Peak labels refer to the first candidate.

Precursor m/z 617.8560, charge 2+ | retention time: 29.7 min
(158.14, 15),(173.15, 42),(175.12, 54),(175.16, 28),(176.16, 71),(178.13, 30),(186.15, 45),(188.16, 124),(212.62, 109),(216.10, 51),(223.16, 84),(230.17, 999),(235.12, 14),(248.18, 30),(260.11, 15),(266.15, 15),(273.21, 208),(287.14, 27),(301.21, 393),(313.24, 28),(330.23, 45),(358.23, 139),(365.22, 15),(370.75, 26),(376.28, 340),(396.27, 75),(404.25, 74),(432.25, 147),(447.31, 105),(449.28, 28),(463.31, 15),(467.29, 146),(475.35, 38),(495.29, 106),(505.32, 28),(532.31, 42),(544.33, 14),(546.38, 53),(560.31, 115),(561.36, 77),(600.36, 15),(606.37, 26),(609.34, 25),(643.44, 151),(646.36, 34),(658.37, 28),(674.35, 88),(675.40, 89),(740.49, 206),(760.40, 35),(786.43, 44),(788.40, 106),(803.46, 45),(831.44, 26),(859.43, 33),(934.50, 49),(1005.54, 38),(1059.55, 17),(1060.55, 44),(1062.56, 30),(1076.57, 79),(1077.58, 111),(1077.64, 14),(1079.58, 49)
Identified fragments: 230.17 cleaved tag; 273.21 a1; 301.21 b1; 376.28 y1; 404.25 a2; 432.25 b2; 447.31 y2; 532.31 a3; 544.33 y3-NH3; 560.31 b3; 561.36 y3; 609.34 p-NH3++; 646.36 a4; 658.37 y4-NH3; 674.35 b4; 675.40 y4; 760.40 a5; 786.43 y5-NH3; 788.40 b5; 803.46 y5; 831.44 a6; 859.43 b6; 934.50 y6
Best hit: [TMT6plex]-AMQNNAK[TMT6plex]
Confidence in the match: 90%
Other possibilities: none
Modifications: a TMT 6/10/11-plex tag on the N-terminus and a TMT 6/10/11-plex tag on K7
Formula: C46[13C]8H93N13[15N]2O15S
Monoisotopic mass: 1233.6905 Da
Precursor error: +5.6 ppm
Bonds covered: 6 of 6
Measured neutral mass: 1233.697 Da
Residues the ladder does not order: none
Likely also present: [TMT6plex]-AGHPPAVK[TMT6plex] (2+), giving 358.23 b2; 475.35 y2; 495.29 b3; 546.38 y3; 643.44 y4; 740.49 y5

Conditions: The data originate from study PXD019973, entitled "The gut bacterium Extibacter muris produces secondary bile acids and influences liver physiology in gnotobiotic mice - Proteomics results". Derived from Mus musculus. The digest was prepared with trypsin. Acquisition instrument: Q Exactive HF.